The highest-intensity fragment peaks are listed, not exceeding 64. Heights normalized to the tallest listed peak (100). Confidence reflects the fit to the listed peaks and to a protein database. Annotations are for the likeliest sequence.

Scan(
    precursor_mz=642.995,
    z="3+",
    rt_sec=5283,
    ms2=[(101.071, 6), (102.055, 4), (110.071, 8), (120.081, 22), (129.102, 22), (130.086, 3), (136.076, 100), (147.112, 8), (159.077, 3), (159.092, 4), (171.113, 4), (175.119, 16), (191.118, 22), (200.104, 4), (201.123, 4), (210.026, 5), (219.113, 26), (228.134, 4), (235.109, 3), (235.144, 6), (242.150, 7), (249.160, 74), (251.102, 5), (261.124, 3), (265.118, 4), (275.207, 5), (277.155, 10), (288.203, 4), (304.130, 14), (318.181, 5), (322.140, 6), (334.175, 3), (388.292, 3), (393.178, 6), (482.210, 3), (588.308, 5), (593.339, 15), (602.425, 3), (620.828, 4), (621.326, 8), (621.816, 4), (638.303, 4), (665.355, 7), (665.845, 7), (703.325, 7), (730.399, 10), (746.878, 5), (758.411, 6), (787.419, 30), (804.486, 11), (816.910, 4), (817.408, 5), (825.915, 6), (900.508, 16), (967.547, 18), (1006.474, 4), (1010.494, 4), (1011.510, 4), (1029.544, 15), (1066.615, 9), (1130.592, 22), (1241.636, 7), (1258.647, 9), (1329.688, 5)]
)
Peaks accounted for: y1 +R = 175.119, y2 +I = 288.203, y5 +GTF = 593.339, y6 +H = 730.399, y7 +G = 787.419, y8 +L = 900.508, y9 +E = 1029.544, y10 +T = 1130.592, y11 +Q = 1258.647, y12 +A = 1329.688, y12++ = 665.355, y13++ +Y = 746.878, y15++ +GT = 825.915, b2 +YI = 277.155, b3 +G = 334.175, y11-NH3 = 1241.636, y11-H2O++ = 620.828, y15-H2O++ = 816.910, y15-NH3++ = 817.408, a2 = 249.160, int(GT) = 159.077, int(IG) = 171.113, int(AQ) = 200.104, int(YA) = 235.109, int(TY) = 265.118, int(GTY-H2O) = 304.130, int(GTY) = 322.140, int(GTYA) = 393.178, imm Q = 101.071, imm E = 102.055, imm H = 110.071, imm F = 120.081, imm Y = 136.076
Best candidate: YIGTYAQTELGHGTFIR (0.99)
Modifications: none | Explained intensity: 66% | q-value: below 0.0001 | Precursor neutral mass: 1925.963 Da

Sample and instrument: The sample material stems from Dreissena rostriformis bugensis. Recorded for this sample: material: digestive gland. For digestion, trypsin was used. MS/MS acquired on Q Exactive HF-X.